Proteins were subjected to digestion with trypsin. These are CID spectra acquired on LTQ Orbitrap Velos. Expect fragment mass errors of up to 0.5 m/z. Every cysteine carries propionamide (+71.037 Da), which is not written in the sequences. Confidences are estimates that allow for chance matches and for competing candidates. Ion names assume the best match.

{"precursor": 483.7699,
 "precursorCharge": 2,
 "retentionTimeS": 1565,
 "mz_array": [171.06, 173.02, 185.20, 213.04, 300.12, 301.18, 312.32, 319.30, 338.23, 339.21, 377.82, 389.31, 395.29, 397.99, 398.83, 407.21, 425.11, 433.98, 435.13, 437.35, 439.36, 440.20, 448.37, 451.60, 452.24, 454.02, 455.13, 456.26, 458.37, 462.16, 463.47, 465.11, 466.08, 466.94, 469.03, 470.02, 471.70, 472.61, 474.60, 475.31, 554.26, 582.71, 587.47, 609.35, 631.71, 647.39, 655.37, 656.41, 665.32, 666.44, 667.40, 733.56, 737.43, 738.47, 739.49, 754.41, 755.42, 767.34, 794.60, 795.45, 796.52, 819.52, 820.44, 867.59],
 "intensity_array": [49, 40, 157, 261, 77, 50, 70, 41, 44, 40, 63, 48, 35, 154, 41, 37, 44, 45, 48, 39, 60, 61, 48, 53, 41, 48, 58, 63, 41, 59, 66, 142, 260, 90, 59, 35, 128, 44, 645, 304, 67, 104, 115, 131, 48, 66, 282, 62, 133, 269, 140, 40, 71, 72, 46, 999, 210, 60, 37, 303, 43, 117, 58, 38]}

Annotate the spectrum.
407.21 y3 +YPK, 554.26 y4 +M(ox), 655.37 y5 +T, 754.41 y6 +V, 867.59 y7 +L, 213.04 b2 +VL, 312.32 b3 +V, 389.31 y3-H2O, 737.43 y6-NH3, 395.29 b4-H2O, 185.20 a2, 474.60 p-H2O^2, 656.41 y5 M+1, 755.42 y6 M+1

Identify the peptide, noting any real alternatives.
VLVTM(ox)YPK
Confidence: very high